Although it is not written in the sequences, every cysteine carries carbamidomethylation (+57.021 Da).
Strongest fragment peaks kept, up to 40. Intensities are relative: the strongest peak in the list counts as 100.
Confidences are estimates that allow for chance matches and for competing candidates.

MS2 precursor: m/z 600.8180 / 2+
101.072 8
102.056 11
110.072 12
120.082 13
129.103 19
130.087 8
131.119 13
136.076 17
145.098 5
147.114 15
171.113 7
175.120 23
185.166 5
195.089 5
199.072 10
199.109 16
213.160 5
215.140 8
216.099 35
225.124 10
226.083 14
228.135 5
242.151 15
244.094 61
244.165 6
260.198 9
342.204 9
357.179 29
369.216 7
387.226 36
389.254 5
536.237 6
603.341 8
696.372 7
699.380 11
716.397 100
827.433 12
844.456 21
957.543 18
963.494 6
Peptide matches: {"NELQPTEITR": "secure"}
Modified residues: none
Mass error: +5.7 ppm
Matched intensity: 61%
Backbone bonds with an ion: 5 of 9
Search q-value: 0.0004
Source protein: Large ribosomal subunit protein mL38 (CAALFM_C203560CA, Q5AHD3)
Residues: 314-323
Precursor neutral mass: 1199.621 Da
Peak identities: 175.120 = y1 | 389.254 = y3 | 716.397 = y6 | 844.456 = y7 | 957.543 = y8 | 244.094 = b2 | 357.179 = b3 | 827.433 = y7-NH3 | 226.083 = b2-H2O | 216.099 = a2 | 171.113 = internal-PT-CO | 199.109 = internal-PT | 215.140 = internal-IT | 242.151 = internal-LQ | 101.072 = Imm-Q | 102.056 = Imm-E

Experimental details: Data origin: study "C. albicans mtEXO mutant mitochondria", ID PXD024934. In terms of species, the sample is from Candida albicans. Conditions of this sample: material: isolated mitochondria; extract: FASP trypsin digest. The digesting enzyme was trypsin. MS2 spectra: HCD, acquired on LTQ Orbitrap Elite.